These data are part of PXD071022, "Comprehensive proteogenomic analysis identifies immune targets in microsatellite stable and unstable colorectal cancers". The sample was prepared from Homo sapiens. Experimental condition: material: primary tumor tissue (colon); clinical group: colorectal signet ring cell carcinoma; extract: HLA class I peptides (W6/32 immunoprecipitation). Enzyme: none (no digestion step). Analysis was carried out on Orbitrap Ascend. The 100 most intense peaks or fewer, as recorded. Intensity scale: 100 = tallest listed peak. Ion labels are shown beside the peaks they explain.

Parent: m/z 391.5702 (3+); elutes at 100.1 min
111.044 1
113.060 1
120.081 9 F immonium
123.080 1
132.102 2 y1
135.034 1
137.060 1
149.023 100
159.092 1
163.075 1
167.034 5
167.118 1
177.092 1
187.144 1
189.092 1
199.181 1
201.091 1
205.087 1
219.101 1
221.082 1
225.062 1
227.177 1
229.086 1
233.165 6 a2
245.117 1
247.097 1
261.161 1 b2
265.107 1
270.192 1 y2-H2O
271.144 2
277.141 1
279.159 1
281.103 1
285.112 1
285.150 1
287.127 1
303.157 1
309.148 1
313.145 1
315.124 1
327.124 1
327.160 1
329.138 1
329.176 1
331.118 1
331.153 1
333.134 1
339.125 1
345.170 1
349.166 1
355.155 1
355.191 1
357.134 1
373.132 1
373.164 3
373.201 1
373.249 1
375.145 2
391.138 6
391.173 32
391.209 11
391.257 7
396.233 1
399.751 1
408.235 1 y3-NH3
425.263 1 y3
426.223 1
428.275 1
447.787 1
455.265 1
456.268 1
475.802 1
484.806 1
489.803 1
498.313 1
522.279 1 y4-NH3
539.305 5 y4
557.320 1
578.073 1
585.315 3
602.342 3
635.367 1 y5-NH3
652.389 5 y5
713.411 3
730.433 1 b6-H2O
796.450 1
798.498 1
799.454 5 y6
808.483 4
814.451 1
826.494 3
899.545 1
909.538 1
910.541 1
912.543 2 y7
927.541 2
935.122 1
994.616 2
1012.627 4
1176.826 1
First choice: FLLFINHRL
Est. probability: 99%
Modified residues: none; Monoisotopic mass: 1171.6866 Da; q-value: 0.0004; Protein: DNA mismatch repair protein Mlh1 (MLH1, P40692); Residues: 258-266; Taxon: Homo sapiens